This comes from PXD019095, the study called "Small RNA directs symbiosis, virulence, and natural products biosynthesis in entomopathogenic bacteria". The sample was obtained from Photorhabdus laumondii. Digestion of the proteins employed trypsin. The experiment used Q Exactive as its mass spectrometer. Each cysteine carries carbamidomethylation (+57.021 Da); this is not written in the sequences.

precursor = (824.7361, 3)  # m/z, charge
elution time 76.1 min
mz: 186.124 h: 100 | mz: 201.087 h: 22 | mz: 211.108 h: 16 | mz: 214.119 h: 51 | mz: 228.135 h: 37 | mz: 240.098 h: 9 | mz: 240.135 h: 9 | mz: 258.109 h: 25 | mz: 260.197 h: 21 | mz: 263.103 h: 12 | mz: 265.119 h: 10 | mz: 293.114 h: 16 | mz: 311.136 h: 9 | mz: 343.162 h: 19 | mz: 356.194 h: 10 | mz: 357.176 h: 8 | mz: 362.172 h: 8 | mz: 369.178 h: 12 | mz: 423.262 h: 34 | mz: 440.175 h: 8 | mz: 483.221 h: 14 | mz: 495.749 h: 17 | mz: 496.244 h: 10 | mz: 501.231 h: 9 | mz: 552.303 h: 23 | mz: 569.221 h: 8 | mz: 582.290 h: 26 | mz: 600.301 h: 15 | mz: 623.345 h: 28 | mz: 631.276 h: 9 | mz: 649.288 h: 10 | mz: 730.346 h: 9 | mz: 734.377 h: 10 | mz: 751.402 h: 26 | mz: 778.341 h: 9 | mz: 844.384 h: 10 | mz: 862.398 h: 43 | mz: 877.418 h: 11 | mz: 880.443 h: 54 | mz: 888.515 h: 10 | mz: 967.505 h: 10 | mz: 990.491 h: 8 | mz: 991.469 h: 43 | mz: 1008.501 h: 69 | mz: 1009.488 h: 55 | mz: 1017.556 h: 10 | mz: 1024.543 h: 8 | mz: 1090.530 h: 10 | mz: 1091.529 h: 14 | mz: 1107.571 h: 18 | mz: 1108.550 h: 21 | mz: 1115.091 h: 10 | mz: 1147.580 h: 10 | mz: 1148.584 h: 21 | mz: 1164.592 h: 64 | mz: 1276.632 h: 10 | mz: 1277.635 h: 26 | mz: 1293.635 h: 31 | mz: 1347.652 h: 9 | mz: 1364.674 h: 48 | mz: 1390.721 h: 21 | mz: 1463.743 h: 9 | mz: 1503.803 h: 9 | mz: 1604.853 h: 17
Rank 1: NVEGTVFDFVAEGVQEQAEYIK
Confidence: very high
Calculated monoisotopic mass: 2471.1856 Da
Matched intensity: 73%
Backbone bonds with an ion: 17 of 21
Protein's organism: Photorhabdus laumondii
Observed mass: 2471.186 Da
Matched peaks:
- 260.20: y2
- 423.26: y3
- 552.30: y4
- 623.35: y5
- 751.40: y6
- 880.44: y7
- 1008.50: y8
- 1107.57: y9
- 1164.59: y10
- 1293.64: y11
- 1364.67: y12
- 1463.74: y13
- 214.12: b2
- 343.16: b3
- 501.23: b5
- 600.30: b6
- 862.40: b8
- 734.38: y6-NH3
- 990.49: y8-H2O
- 495.75: y8-H2O²⁺
- 496.24: y8-NH3²⁺
- 483.22: b5-H2O
- 582.29: b6-H2O
- 730.35: b7-NH3
- 844.38: b8-H2O
- 1090.53: b10-H2O
- 186.12: a2
- 201.09: AE internal
- 228.14: VQ internal
- 240.10: QE-H2O internal
- 258.11: QE internal
- 263.10: FD internal
- 265.12: EY-CO internal
- 293.11: EY internal
- 357.18: VQE internal
- 362.17: VFD internal
- 1009.49: y8 M+1